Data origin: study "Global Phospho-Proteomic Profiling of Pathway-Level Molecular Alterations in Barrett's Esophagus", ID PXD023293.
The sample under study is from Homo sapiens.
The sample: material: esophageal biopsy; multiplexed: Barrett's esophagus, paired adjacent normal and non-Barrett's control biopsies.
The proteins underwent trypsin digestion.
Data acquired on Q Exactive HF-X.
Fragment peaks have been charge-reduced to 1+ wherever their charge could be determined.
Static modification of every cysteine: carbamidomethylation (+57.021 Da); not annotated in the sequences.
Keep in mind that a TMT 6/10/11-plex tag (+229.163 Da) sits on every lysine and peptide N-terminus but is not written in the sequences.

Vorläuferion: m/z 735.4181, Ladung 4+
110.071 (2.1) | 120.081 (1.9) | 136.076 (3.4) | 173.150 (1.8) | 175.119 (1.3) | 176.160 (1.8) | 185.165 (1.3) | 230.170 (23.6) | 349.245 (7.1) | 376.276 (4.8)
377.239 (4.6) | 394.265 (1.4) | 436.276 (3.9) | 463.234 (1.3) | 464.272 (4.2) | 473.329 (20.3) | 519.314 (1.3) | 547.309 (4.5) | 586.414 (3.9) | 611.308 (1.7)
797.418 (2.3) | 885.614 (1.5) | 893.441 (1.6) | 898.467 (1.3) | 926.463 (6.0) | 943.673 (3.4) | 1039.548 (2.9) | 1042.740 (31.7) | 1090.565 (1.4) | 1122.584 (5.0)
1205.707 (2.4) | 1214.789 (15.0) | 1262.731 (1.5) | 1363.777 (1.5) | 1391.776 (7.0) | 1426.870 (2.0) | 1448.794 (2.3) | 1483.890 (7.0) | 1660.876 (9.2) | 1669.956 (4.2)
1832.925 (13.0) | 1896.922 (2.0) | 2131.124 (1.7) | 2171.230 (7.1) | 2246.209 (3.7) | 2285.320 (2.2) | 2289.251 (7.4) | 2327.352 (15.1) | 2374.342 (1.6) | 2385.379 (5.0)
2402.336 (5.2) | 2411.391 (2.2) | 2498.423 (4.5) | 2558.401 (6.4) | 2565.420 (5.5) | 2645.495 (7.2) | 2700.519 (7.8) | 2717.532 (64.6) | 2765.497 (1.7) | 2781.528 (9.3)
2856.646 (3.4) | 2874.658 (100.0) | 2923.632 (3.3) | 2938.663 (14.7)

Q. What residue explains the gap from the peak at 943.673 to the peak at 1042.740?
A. Gap: 99.067 | Match: valine (V) | Residue mass: 99.068

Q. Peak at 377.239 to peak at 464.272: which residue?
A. Delta = 87.033; match: serine (S) (residue mass 87.032).

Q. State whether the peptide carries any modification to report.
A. Yes, this peptide carries oxidation on M3.

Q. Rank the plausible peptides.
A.
  FSM[Oxidation]PGFKGEGPDGDVKLPK	near certain

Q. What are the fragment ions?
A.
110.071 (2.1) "unknown" | 120.081 (1.9) "imm(F)" | 136.076 (3.4) "unknown" | 173.150 (1.8) "unknown" | 175.119 (1.3) "unknown" | 176.160 (1.8) "unknown" | 185.165 (1.3) "unknown" | 230.170 (23.6) "intact tag" | 349.245 (7.1) "a1" | 376.276 (4.8) "y1"
377.239 (4.6) "b1" | 394.265 (1.4) "unknown" | 436.276 (3.9) "a2" | 463.234 (1.3) "unknown" | 464.272 (4.2) "b2" | 473.329 (20.3) "y2" | 519.314 (1.3) "unknown" | 547.309 (4.5) "b3-CH4SO" | 586.414 (3.9) "y3" | 611.308 (1.7) "b3"
797.418 (2.3) "unknown" | 885.614 (1.5) "unknown" | 893.441 (1.6) "unknown" | 898.467 (1.3) "unknown" | 926.463 (6.0) "unknown" | 943.673 (3.4) "y4" | 1039.548 (2.9) "unknown" | 1042.740 (31.7) "y5" | 1090.565 (1.4) "unknown" | 1122.584 (5.0) "unknown"
1205.707 (2.4) "b7-CH4SO" | 1214.789 (15.0) "y7" | 1262.731 (1.5) "b8-CH4SO" | 1363.777 (1.5) "unknown" | 1391.776 (7.0) "b9-CH4SO" | 1426.870 (2.0) "y9" | 1448.794 (2.3) "b10-CH4SO" | 1483.890 (7.0) "y10" | 1660.876 (9.2) "b12-CH4SO" | 1669.956 (4.2) "y12"
1832.925 (13.0) "b14-CH4SO" | 1896.922 (2.0) "b14" | 2131.124 (1.7) "unknown" | 2171.230 (7.1) "unknown" | 2246.209 (3.7) "unknown" | 2285.320 (2.2) "unknown" | 2289.251 (7.4) "b16-CH4SO" | 2327.352 (15.1) "unknown" | 2374.342 (1.6) "unknown" | 2385.379 (5.0) "unknown"
2402.336 (5.2) "b17-CH4SO" | 2411.391 (2.2) "y17-CH4SO" | 2498.423 (4.5) "y18-CH4SO" | 2558.401 (6.4) "unknown" | 2565.420 (5.5) "unknown" | 2645.495 (7.2) "unknown" | 2700.519 (7.8) "unknown" | 2717.532 (64.6) "unknown" | 2765.497 (1.7) "unknown" | 2781.528 (9.3) "unknown"
2856.646 (3.4) "unknown" | 2874.658 (100.0) "unknown" | 2923.632 (3.3) "unknown" | 2938.663 (14.7) "p"

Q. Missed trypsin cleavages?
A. Yes; the enzyme missed 2, after K7 and K16.

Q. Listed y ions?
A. y1, y2, y3, y4, y5, y7, y9, y10 and y12.